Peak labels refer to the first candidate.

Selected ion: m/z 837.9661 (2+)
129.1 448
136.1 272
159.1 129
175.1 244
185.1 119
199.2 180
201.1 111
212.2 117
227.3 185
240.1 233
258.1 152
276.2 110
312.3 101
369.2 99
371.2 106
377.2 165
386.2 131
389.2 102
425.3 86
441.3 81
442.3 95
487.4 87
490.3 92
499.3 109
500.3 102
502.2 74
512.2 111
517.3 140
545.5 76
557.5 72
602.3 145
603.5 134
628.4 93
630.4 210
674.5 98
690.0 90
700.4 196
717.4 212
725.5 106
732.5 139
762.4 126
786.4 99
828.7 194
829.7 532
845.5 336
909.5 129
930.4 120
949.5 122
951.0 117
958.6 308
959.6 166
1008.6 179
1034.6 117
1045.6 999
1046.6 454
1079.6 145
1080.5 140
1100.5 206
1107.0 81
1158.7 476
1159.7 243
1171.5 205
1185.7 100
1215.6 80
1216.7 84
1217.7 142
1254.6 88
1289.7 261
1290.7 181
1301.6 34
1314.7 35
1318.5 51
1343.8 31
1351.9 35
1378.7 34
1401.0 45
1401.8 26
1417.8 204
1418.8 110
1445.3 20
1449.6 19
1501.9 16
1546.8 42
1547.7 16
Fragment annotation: 175.1 y1 +R; 276.2 y2 +T; 377.2 y3 +T; 490.3 y4 +L; 845.5 y7 +QNL; 958.6 y8 +L; 1045.6 y9 +S; 1158.7 y10 +I; 1289.7 y11 +M; 1417.8 y12 +Q; 1546.8 y13 +E; 258.1 b2 +KE; 386.2 b3 +Q; 517.3 b4 +M; 630.4 b5 +I; 1185.7 b10; 1401.0 y12-NH3; 240.1 b2-H2O; 369.2 b3-NH3; 602.3 a5; 717.4 y6 or b6; 959.6 y8 13C; 1046.6 y9 13C; 1159.7 y10 13C; 1290.7 y11 13C; 1401.8 y12-NH3 13C; 1418.8 y12 13C; 1547.7 y13 13C
Top hit: KEQMISLQNLLTTR
Match confidence: confident
Modified residues: none | Formula: C71H127N21O23S | Calculated monoisotopic mass: 1673.9134 Da | Precursor error: +2.5 ppm | Matched intensity: 46% | Taxon: Mus musculus | Order not fixed by the main ion series: Q8-L10

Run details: The sample derives from Mus musculus. enzyme=trypsin. The mass spectrometer used was Orbitrap Fusion, with HCD as the fragmentation method. Fragment tolerance: 0.5 m/z.